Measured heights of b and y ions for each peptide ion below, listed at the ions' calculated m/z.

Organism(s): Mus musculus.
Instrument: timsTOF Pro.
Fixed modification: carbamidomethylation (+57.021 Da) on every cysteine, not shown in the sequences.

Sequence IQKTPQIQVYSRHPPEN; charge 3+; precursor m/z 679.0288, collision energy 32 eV
359.156  15 "y3" / 370.245  43 "b3" / 418.704  28 "y7 2+" / 456.209  20 "y4" / 469.277  23 "b8 2+" / 471.293  37 "b4" / 500.236  26 "y8 2+" / 549.770  33 "y9 2+"
568.345  21 "b5" / 593.268  20 "y5" / 613.799  50 "y10 2+" / 721.909  17 "b12 2+" / 734.371  33 "y12 2+" / 749.369  35 "y6" / 782.897  55 "y13 2+" / 790.439  35 "b13 2+"
833.421  55 "y14 2+" / 836.401  20 "y7" / 838.965  48 "b14 2+" / 887.492  16 "b15 2+" / 897.468  100 "y15 2+" / 961.498  27 "y16 2+" / 999.464  16 "y8"

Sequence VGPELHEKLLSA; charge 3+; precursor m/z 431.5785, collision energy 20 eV
383.193  16 "b4" / 399.229  9 "y7 2+" / 403.255  10 "y4" / 455.771  11 "y8 2+" / 496.277  13 "b5" / 502.282  22 "b9 2+" / 520.293  20 "y9 2+" / 531.350  13 "y5"
558.824  13 "b10 2+" / 568.819  54 "y10 2+" / 597.330  100 "y11 2+" / 602.340  16 "b11 2+" / 660.393  17 "y6" / 762.378  7 "b7" / 797.452  14 "y7" / 910.536  7 "y8"
1039.578  10 "y9"

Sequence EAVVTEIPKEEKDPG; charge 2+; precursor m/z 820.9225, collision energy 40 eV
300.155  44 "b3" / 399.224  27 "b4" / 416.214  17 "y4" / 500.271  22 "b5" / 545.257  25 "y5" / 629.314  30 "b6" / 674.299  24 "y6" / 742.398  38 "b7"
802.394  16 "y7" / 839.451  11 "b8" / 899.447  100 "y8" / 1012.531  22 "y9" / 1096.589  30 "b10"

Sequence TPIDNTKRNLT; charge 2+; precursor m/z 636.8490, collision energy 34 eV
312.192  45 "b3" / 427.219  32 "b4" / 503.294  13 "y4" / 541.262  42 "b5" / 631.389  100 "y5" / 642.309  17 "b6" / 732.436  33 "y6" / 770.404  26 "b7"
846.479  29 "y7" / 926.505  12 "b8" / 961.506  81 "y8" / 1040.548  25 "b9" / 1074.590  6 "y9"

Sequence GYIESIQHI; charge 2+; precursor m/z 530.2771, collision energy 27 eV
334.176  25 "b3" / 397.219  28 "y3" / 463.219  14 "b4" / 510.303  33 "y4" / 550.251  40 "b5" / 597.336  47 "y5" / 663.335  11 "b6" / 726.378  100 "y6"
791.393  8 "b7" / 839.462  56 "y7" / 928.452  18 "b8"

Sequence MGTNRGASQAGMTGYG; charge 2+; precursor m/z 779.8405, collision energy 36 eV
397.172  88 "y4" / 585.234  100 "y6" / 617.282  66 "b6" / 688.320  52 "b7" / 775.352  56 "b8" / 871.361  73 "y9" / 903.410  52 "b9" / 974.447  97 "b10"
1031.469  31 "b11"

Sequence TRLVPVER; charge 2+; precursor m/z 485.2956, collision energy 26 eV
304.162  48 "y2" / 371.240  19 "b3" / 403.230  43 "y3" / 470.309  64 "b4" / 500.283  100 "y4" / 567.361  28 "b5" / 599.351  43 "y5" / 666.430  41 "b6"
712.435  42 "y6" / 795.472  43 "b7"